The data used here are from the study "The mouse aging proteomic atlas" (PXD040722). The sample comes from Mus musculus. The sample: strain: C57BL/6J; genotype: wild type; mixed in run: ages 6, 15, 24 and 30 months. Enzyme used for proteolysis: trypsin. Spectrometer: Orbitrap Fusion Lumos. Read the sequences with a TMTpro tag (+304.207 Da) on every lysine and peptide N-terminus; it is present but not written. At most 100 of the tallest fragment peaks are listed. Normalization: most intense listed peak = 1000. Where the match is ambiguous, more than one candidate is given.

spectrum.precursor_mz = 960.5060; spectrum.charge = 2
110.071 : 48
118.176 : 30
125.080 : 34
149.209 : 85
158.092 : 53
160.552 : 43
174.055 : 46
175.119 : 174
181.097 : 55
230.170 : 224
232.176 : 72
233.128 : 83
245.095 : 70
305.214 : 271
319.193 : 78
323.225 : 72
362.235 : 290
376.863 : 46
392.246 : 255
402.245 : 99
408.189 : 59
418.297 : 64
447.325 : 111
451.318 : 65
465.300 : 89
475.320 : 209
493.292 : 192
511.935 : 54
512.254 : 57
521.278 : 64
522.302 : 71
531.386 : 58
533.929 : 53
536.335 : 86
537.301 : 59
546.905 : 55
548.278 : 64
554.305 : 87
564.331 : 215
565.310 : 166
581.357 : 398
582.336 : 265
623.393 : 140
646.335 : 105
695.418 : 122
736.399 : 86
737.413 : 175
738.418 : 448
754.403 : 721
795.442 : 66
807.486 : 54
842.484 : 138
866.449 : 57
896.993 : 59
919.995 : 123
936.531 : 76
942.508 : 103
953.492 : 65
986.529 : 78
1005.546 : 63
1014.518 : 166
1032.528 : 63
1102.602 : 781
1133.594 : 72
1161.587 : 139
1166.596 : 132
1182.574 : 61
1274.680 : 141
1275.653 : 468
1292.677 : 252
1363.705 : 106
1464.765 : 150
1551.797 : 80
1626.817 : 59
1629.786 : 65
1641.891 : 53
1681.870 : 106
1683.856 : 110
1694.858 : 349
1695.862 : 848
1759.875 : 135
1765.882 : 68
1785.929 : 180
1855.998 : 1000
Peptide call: STAW[+3.9949]PYFLPM[+15.9949]LNR, likely, 75%; else STAW[+3.9949]PYFLP[+15.9949]MLNR, unlikely, 10%
Same sequence; the site is what is uncertain.
Species: Mus musculus
Peak assignments (top candidate): y1-NH3+ = 158.092; y1+ = 175.119; whole tag = 305.214; b1+ = 392.246; y3+ = 402.245; internal-PYF = 408.189; a2+ = 465.300; b2+ = 493.292; internal-PYFL = 521.278; a3+ = 536.335; b3+ = 564.331; y5-CH4SO+ = 582.336; y5+ = 646.335; y6-CH4SO+ = 695.418; b4-H2O+ = 736.399; b4+ = 754.403; y7-CH4SO+ = 842.484; a6+ = 986.529; y8-CH4SO+ = 1005.546; b6+ = 1014.518; y9-CH4SO+ = 1102.602; a7+ = 1133.594; b7+ = 1161.587; y9+ = 1166.596; b8+ = 1274.680; y10-CH4SO+ = 1292.677; y11-CH4SO+ = 1363.705; y12-CH4SO+ = 1464.765